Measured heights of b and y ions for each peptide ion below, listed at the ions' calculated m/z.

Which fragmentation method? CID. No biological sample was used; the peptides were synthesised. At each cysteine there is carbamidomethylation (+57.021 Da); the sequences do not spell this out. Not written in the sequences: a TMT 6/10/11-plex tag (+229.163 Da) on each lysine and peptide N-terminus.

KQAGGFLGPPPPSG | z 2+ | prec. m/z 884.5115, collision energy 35
• 260.124: 4 (y3)
• 357.177: 32 (y4)
• 454.230: 43 (y5)
• 551.282: 56 (y6)
• 580.863: 7 (b7++)
• 587.428: 5 (b1)
• 608.304: 15 (y7)
• 609.374: 73 (b8++)
• 657.900: 72 (b9++)
• 706.427: 28 (b10++)
• 715.487: 4 (b2)
• 721.388: 4 (y8)
• 754.953: 8 (b11++)
• 786.524: 5 (b3)
• 803.479: 1 (b12++)
• 843.545: 4 (b4)
• 846.995: 38 (b13++)
• 868.456: 1 (y9)
• 900.567: 4 (b5)
• 925.478: 1 (y10)
• 982.499: 2 (y11)
• 1047.635: 19 (b6)
• 1160.719: 51 (b7)
• 1217.741: 100 (b8)
• 1314.793: 26 (b9)
• 1411.846: 3 (b10)

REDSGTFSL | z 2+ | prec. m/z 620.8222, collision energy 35
• 219.134: 9 (y2)
• 359.190: 4 (b4++)
• 366.202: 3 (y3)
• 386.271: 8 (b1)
• 387.701: 4 (b5++)
• 438.225: 17 (b6++)
• 511.759: 59 (b7++)
• 515.314: 8 (b2)
• 524.271: 3 (y5)
• 555.275: 100 (b8++)
• 611.304: 54 (y6)
• 630.341: 50 (b3)
• 717.373: 2 (b4)
• 726.330: 1 (y7)
• 774.394: 3 (b5)
• 875.442: 10 (b6)
• 1022.510: 16 (b7)
• 1109.542: 3 (b8)

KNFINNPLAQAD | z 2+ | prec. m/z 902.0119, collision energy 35
• 587.428: 4 (b1)
• 595.358: 34 (b6++)
• 614.314: 8 (y6)
• 643.885: 22 (b7++)
• 700.427: 58 (b8++)
• 701.471: 4 (b2)
• 728.357: 1 (y7)
• 735.945: 68 (b9++)
• 799.975: 100 (b10++)
• 835.493: 58 (b11++)
• 842.400: 1 (y8)
• 848.539: 3 (b3)
• 961.624: 7 (b4)
• 1075.666: 8 (b5)
• 1189.709: 25 (b6)
• 1399.846: 3 (b8)
• 1470.883: 6 (b9)

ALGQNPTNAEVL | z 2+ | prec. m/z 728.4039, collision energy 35
• 231.170: 10 (y2)
• 301.207: 10 (b1)
• 414.291: 20 (b2)
• 431.250: 10 (y4)
• 599.371: 45 (b4)
• 646.341: 10 (y6)
• 713.414: 100 (b5)
• 743.393: 30 (y7)
• 857.436: 10 (y8)
• 911.515: 30 (b7)
• 1025.558: 60 (b8)
• 1042.516: 10 (y10)
• 1096.595: 25 (b9)
• 1155.600: 5 (y11)
• 1225.637: 40 (b10)